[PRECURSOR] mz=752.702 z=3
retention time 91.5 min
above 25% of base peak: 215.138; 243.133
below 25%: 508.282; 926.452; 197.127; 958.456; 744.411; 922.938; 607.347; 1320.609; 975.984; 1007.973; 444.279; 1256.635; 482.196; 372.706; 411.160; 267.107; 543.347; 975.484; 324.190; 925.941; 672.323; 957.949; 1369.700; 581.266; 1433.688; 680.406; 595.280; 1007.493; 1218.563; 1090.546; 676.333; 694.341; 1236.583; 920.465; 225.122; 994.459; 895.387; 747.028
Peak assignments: 508.28 -> y4 | 607.35 -> y5 | 744.41 -> y6 | 372.71 -> y6++ | 1320.61 -> y11 | 1433.69 -> y12 | 957.95 -> y17++ | 1007.49 -> y18++ | 243.13 -> b2 | 694.34 -> b7 | 1236.58 -> b12 | 444.28 -> y4-CH4SO | 543.35 -> y5-CH4SO | 680.41 -> y6-CH4SO | 1369.70 -> y12-CH4SO | 225.12 -> b2-H2O | 324.19 -> b3-H2O | 676.33 -> b7-H2O | 975.48 -> b10-H2O | 1218.56 -> b12-H2O | 215.14 -> a2 | 747.03 -> precursor-NH3+++ | 267.11 -> int HE | 411.16 -> int GSHE | 958.46 -> y17++ isotope
Top candidate: EIVAGSHELGQDFEHVTM(ox)LK 90%
Modifications: oxidation on M18; Elemental formula: C98H154N26O33S; Backbone bonds with an ion: 9 of 19; From protein: Spectrin beta chain (MEDL_33066, A0A8S3SNE2); Residues: 1636-1655; Stretches of unproven order: E1-I2, A4-H7, G10-D12, F13-E14, T17-K20

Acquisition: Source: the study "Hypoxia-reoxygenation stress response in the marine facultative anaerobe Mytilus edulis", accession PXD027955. The specimen is from Mytilus edulis. Recorded for this sample: material: digestive gland mitochondria; extract: phosphoprotein enrichment; treatment: hypoxia-reoxygenation (10 min anoxia, 15 min reoxygenation). Digestion enzyme: trypsin. Source instrument: Q Exactive.